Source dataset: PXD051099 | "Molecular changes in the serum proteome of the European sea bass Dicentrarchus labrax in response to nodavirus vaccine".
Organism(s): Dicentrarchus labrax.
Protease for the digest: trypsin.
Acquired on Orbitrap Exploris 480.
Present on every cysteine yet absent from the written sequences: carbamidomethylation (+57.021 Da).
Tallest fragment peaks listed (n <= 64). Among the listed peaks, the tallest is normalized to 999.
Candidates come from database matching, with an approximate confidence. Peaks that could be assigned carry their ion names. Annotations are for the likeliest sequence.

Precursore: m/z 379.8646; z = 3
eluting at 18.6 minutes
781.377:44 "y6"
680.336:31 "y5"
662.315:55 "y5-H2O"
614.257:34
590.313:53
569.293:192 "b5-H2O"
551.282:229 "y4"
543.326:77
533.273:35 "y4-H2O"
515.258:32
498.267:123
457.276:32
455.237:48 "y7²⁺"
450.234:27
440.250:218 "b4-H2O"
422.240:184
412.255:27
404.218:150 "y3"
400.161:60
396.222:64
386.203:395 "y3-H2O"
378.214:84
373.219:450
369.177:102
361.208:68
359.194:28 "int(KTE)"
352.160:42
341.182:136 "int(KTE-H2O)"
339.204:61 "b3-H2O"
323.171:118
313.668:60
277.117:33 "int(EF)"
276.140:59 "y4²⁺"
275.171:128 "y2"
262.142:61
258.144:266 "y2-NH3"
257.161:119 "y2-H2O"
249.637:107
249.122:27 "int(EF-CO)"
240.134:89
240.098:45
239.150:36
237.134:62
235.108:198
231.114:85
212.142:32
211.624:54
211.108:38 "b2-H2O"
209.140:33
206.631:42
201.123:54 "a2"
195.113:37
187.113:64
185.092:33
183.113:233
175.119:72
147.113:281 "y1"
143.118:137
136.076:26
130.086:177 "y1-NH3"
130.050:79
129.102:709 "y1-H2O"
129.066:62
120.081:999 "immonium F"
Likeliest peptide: EVKTEFEQK
Assignment confidence: confident
Modified residues: none
Precursor error: +0.5 ppm
Intensity explained: 58%
Backbone bonds with an ion: 7 of 8
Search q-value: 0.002
From protein: B30.2/SPRY domain-containing protein (si:ch211-14a17.10, A0A8P4GA14)
Protein's organism: Dicentrarchus labrax
Precursor neutral mass: 1136.572 Da
Specificity: one end was not made by the enzyme
Order not fixed by the main ion series: E1-V2